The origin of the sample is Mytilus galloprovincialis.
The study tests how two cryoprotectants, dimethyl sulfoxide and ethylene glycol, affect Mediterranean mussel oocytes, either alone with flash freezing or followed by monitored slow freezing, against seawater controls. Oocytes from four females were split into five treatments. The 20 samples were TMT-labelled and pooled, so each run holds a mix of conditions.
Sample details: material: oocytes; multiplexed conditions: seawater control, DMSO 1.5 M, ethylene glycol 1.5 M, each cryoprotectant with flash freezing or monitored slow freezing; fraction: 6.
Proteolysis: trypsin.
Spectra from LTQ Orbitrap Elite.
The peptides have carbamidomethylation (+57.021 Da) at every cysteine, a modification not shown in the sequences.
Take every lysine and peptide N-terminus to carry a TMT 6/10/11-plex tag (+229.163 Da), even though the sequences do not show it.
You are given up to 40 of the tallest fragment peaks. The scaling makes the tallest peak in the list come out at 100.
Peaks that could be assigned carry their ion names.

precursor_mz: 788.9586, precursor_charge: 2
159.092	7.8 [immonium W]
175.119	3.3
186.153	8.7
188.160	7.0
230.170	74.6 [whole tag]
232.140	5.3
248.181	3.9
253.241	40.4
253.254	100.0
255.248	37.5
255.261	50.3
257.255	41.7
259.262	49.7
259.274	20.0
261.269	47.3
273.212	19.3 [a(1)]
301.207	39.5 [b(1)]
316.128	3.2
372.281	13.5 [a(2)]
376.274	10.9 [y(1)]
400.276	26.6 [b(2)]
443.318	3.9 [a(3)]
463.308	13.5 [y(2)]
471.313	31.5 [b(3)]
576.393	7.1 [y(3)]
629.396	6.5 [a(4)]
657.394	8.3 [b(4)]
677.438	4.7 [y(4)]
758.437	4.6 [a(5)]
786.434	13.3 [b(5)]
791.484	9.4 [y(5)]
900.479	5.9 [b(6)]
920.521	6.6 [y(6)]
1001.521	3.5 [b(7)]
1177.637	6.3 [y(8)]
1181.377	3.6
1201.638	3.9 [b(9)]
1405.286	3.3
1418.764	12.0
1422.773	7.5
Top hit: AVAWENTLSK
Match probability: 99%
Mods: only the fixed ones
Explained intensity: 42%
Backbone bonds with an ion: 9 of 9
Source protein: Nuclear pore complex protein (MGAL_10B047593, A0A8B6EHD1)
Location: 302-311
Order not shown by the fragments: none